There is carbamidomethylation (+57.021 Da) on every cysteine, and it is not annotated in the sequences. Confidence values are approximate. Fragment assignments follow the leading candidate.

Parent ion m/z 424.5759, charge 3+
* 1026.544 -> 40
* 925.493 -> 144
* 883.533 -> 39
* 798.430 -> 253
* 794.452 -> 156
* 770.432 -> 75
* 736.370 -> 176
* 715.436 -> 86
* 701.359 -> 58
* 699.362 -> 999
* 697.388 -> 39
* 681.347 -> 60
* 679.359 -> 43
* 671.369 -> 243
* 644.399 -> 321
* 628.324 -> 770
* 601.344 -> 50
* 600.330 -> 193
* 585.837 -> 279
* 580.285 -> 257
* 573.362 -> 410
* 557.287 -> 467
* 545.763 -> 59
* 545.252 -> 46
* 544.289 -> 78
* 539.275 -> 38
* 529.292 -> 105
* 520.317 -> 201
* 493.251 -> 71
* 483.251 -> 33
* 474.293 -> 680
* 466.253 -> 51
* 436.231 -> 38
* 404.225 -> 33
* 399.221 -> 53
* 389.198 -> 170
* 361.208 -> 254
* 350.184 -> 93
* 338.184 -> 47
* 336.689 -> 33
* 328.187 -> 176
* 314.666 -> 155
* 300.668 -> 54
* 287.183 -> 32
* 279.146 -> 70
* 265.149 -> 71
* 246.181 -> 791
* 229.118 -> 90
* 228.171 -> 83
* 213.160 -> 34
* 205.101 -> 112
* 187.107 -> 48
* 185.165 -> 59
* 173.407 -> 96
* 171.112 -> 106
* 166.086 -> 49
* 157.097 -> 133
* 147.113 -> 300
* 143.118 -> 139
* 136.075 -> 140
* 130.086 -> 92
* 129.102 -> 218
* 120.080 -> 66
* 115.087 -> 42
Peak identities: 147.113 (y1 +K), 246.181 (y2 +V), 361.208 (y3 +D), 474.293 (y4 +L), 573.362 (y5 +V), 287.183 (y5^2+), 644.399 (y6 +A), 715.436 (y7 +A), 883.533 (y9 +PA), 520.317 (y10^2+ +R), 585.837 (y11^2+ +M), 389.198 (b3 +TMR), 557.287 (b5 +PA), 279.146 (b5^2+), 628.324 (b6 +A), 314.666 (b6^2+), 699.362 (b7 +A), 350.184 (b7^2+), 798.430 (b8 +V), 1026.544 (b10 +LD), 129.102 (y1-H2O), 130.086 (y1-NH3), 228.171 (y2-H2O), 539.275 (b5-H2O), 681.347 (b7-H2O), 205.101 (a2), 529.292 (a5), 600.330 (a6), 671.369 (a7), 770.432 (a8), 143.118 (internal-AV-CO), 171.112 (internal-AV), 185.165 (internal-VL-CO), 213.160 (internal-VL), 229.118 (internal-LD), 328.187 (internal-VLD), 399.221 (internal-AVLD)
Leading candidate: TMRPAAAVLDVK (0.99)
Modifications: none
Calculated mass: 1270.7067 Da
Precursor error: -0.7 ppm
Share of listed intensity explained: 80%
Bond coverage: 10 of 11
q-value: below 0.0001
From protein: Putative transcriptional regulatory protein pdtaR (pdtaR, A0A0D8FS13)
Species: Ferrimicrobium acidiphilum
Precursor neutral mass: 1270.706 Da
Stretches of unproven order: P4-A5

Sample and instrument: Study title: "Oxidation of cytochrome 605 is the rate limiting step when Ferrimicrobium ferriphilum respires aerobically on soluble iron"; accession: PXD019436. The biological material was derived from Ferrimicrobium acidiphilum DSM 19497. Conditions of this sample: strain: DSM 19497; material: cells. For digestion, trypsin was used. Mass spectrometer: Orbitrap Fusion. Fragmentation method: HCD.